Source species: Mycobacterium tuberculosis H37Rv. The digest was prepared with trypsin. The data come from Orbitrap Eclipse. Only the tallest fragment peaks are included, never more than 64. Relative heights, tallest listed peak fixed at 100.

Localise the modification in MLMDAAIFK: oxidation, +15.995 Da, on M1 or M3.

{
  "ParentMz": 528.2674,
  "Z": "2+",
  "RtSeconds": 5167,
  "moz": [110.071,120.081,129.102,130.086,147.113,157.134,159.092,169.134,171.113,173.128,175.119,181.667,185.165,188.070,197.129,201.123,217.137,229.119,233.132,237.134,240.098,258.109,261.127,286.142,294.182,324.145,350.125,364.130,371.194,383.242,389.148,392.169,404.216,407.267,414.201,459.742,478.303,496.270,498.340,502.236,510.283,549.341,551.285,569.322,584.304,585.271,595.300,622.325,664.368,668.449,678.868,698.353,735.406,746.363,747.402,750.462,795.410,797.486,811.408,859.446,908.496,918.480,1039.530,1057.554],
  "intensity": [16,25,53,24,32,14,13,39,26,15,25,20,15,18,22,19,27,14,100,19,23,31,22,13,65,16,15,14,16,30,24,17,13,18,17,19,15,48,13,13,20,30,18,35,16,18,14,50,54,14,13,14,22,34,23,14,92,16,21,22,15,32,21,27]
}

The site turns out to be M1: M[Oxidation]LMDAAIFK. What is seen for b2 at 261.127, y7 at 795.410 and y8 at 908.496 fits M1 and does not fit M3.

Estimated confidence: very high, 99%
Fragment matches: 147.113: y1; 294.182: y2; 407.267: y3; 478.303: y4; 549.341: y5; 664.368: y6; 795.410: y7; 908.496: y8; 261.127: b2; 392.169: b3; 129.102: y1-H2O; 130.086: y1-NH3; 197.129: b2-CH4SO; 585.271: b6-CH4SO; 698.353: b7-CH4SO; 233.132: a2; 496.270: parent-CH4SO^2+; 258.109: internal DAA; 371.194: internal DAAI; 389.148: internal MDAA; 120.081: Imm-F